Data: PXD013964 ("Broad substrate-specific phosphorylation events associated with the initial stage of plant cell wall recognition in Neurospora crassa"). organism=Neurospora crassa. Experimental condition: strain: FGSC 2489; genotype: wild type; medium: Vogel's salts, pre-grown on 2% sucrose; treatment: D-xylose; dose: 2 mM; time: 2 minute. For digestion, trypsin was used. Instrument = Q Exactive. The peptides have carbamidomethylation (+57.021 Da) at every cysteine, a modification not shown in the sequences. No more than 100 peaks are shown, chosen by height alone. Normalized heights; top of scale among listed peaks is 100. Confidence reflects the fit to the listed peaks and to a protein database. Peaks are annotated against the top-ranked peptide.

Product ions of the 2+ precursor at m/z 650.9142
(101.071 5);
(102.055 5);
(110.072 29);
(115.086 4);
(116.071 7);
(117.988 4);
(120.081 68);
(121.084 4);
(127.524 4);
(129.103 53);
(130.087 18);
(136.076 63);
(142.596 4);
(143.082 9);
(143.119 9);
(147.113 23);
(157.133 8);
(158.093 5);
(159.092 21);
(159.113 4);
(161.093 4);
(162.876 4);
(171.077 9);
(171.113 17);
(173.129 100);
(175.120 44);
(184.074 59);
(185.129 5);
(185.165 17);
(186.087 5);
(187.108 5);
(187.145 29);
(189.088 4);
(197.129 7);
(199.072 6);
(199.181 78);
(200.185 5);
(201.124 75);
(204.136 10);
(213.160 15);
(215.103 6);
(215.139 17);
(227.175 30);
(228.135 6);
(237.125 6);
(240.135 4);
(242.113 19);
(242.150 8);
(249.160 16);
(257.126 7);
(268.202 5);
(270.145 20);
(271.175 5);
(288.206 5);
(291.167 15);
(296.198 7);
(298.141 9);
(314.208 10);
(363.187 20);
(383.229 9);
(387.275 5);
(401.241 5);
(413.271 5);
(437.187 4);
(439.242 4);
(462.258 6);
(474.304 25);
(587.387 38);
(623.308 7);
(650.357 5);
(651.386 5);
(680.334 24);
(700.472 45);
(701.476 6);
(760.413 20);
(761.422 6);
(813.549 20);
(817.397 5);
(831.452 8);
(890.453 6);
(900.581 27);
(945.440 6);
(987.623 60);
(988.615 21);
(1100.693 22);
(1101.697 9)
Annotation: y1 at 175.120; y2 at 288.206; y3 at 387.275; y4 at 474.304; y5 at 587.387; y6 at 700.472; y7 at 813.549; y8 at 900.581; y9 at 987.623; y10 at 1100.693; b2 at 201.124; b3 at 314.208; b4 at 401.241; y1-17 at 158.093; y2-17 at 271.175; b3-18 at 296.198; b4-18 at 383.229; a2 at 173.129; y6 isotope at 701.476; y10 isotope at 1101.697
Peptide call: SLLSSLILSVLR
Assignment confidence: 0.99
Formula: C59H109N15O17
Calculated monoisotopic mass: 1299.8126 Da
Intensity explained: 36%
Backbone bonds with an ion: 10 of 11
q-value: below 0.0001
Taxon: Neurospora crassa